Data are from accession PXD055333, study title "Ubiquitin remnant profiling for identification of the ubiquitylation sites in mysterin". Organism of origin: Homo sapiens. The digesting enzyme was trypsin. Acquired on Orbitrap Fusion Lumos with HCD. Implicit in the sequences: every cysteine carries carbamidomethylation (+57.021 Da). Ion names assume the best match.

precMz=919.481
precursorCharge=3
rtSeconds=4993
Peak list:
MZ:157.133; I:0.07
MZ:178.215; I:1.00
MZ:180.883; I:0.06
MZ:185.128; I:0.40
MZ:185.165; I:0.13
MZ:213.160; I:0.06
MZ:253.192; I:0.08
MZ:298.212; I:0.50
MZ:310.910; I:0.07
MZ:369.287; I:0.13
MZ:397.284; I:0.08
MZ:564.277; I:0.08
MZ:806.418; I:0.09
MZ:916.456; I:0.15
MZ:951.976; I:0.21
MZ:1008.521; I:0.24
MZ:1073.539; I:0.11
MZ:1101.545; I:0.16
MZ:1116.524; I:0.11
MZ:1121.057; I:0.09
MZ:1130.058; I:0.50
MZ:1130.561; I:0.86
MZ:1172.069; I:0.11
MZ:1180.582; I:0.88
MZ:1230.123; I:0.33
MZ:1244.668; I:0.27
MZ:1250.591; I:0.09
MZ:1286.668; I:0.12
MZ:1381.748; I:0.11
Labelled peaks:
mz,ion
564.277,y5
806.418,y6
1244.668,y10
1381.748,y11
916.456,y15^2
951.976,y16^2
1008.521,y17^2
1101.545,y19^2
1130.058,y20^2
1180.582,y21^2
1230.123,y22^2
1286.668,y23^2
185.128,b2
298.212,b3
397.284,b4
1121.057,y20-18^2
1172.069,y21-17^2
157.133,a2
369.287,a4
185.165,int(LV-28)
213.160,int(LV)
1130.561,y20^2 13C
Hits:
1) LALVTGGEIASTFDHPELVK[+114.0429]LGSCK | 85%
2) LALVTGGEIASTFDHPELVKLGSCK[+114.0429] | 10%
These differ only in where the modification sits.
Monoisotopic mass: 2755.4215 Da; Measured neutral mass: 2755.421 Da; Order not shown by the fragments: L1-A2, G7-E8, S11-D14, P16-V19, L21-K25